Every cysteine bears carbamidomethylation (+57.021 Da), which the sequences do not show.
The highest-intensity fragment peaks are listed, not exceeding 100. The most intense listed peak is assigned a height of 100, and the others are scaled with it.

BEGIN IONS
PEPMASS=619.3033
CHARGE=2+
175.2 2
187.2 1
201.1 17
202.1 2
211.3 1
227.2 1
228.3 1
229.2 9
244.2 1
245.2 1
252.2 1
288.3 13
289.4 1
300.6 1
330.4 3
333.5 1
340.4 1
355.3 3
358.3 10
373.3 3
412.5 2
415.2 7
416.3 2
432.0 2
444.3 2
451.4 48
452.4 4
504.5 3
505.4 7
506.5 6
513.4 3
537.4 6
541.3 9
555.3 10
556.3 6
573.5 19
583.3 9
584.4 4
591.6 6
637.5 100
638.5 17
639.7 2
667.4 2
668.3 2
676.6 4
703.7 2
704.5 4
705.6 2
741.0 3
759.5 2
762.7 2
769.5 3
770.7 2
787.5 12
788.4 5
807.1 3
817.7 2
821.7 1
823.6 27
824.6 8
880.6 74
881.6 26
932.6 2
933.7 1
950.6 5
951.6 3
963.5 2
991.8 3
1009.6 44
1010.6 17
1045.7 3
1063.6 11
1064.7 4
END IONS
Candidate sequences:
1. N[Deamidated]LEGWWYIR (99%)
Elemental formula: C60H80N14O15; Monoisotopic mass: 1236.5928 Da; Precursor error: -0.6 ppm; Bonds covered: 7 of 8; Source protein: SH3 and PX domain-containing protein 2A (SH3PXD2A, Q5TCZ1); Position in protein: 299-307; Residues the ladder does not order: N1-L2
Annotation: y1+ at 175.2, y2+ at 288.3, y3+ at 451.4, y4+ at 637.5, y5+ at 823.6, y5++ at 412.5, y6+ at 880.6, y7+ at 1009.6, y7++ at 505.4, b2+ at 229.2, b3+ at 358.3, b4+ at 415.2, b6+ at 787.5, b7+ at 950.6, b8+ at 1063.6, b5-H2O+ at 583.3, b6-H2O+ at 769.5, b8-H2O+ at 1045.7, a2+ at 201.1, a3+ at 330.4, a5+ at 573.5, a6+ at 759.5, b4+ isotope at 416.3, y3+ isotope at 452.4, y4+ isotope at 638.5, b6+ isotope at 788.4, y5+ isotope at 824.6, y6+ isotope at 881.6, b7+ isotope at 951.6, y7+ isotope at 1010.6, b8+ isotope at 1064.7

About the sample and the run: This one is from Homo sapiens. Experimental condition: strain: MDA-MB-231; material: cells; extract: avidin pulldown of biotinylated proteins. The protease here was trypsin. Note that the instrument was LTQ Orbitrap Velos. Fragments were measured at unit resolution, so match them within 0.5 m/z.